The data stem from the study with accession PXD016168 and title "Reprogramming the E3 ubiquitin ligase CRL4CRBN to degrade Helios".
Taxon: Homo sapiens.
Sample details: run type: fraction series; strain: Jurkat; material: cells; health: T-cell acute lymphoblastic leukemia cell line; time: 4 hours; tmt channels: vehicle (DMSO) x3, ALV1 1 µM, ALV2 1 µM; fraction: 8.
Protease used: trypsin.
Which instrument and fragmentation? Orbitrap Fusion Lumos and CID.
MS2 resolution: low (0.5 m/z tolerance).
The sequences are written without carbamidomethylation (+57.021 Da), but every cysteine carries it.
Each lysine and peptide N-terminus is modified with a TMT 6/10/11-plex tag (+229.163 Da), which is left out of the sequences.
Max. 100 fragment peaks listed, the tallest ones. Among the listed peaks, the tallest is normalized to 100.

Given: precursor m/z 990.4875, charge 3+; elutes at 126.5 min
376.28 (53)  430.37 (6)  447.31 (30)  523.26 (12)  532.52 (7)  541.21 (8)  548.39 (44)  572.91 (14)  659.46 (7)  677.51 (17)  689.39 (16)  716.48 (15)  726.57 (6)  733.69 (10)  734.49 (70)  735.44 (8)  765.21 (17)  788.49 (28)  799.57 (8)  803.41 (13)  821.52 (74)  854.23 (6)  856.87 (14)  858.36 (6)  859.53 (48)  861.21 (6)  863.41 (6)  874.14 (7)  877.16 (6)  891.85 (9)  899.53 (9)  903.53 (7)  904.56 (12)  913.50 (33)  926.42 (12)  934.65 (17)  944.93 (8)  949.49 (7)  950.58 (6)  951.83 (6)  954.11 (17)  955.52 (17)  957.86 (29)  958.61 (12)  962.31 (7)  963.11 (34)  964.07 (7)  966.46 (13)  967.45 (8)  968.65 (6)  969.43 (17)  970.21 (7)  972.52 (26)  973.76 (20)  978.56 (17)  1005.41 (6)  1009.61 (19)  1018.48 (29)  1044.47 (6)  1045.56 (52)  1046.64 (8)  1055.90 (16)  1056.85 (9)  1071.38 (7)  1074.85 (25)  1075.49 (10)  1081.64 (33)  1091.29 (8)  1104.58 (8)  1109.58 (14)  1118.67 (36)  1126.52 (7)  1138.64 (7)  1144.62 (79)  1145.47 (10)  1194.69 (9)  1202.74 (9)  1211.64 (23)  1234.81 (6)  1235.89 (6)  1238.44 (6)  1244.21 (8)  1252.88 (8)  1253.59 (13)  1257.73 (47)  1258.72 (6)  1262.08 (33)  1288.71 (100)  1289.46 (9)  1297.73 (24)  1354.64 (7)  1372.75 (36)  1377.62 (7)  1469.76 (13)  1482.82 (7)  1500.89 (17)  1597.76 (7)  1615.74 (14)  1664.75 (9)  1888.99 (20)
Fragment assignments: 376.28 (y1), 447.31 (y2), 548.39 (y3), 677.51 (y4), 734.49 (y5), 821.52 (y6), 934.65 (y7), 1081.64 (y8), 1194.69 (y9), 1469.76 (y11), 856.87 (y14++), 913.50 (y15++), 963.11 (y16++), 1055.90 (y18++), 689.39 (b5), 788.49 (b6), 859.53 (b7), 1045.56 (b9), 1144.62 (b10), 572.91 (b10++), 1257.73 (b11), 1372.75 (b12), 1500.89 (b14), 1615.74 (b15), 1888.99 (b17), 944.93 (b17++), 1018.48 (b18++), 1075.49 (b19++), 1118.67 (b20++), 1211.64 (b22++), 1262.08 (b23++), 1297.73 (b24++), 659.46 (y4-H2O), 716.48 (y5-H2O), 803.41 (y6-H2O), 904.56 (y15-H2O++), 954.11 (y16-H2O++), 1126.52 (b10-H2O), 1482.82 (b14-H2O), 1009.61 (b18-H2O++), 1109.58 (b20-H2O++), 1202.74 (b22-H2O++), 1288.71 (b24-H2O++), 799.57 (y13++ or b15-H2O++), 1046.64 (b9 M+1), 1145.47 (b10 M+1), 1258.72 (b11 M+1)
Candidates, best first: {"AEGSDVAN(deam)AVLDGADCIM(ox)LSGETAK": "fairly confident, 85%", "none of these": "doubtful, 15%"}
Monoisotopic mass: 2968.4411 Da | Error: -0.1 ppm | Protein match: Pyruvate kinase PKM (PKM, P14618) | Precursor neutral mass: 2968.441 Da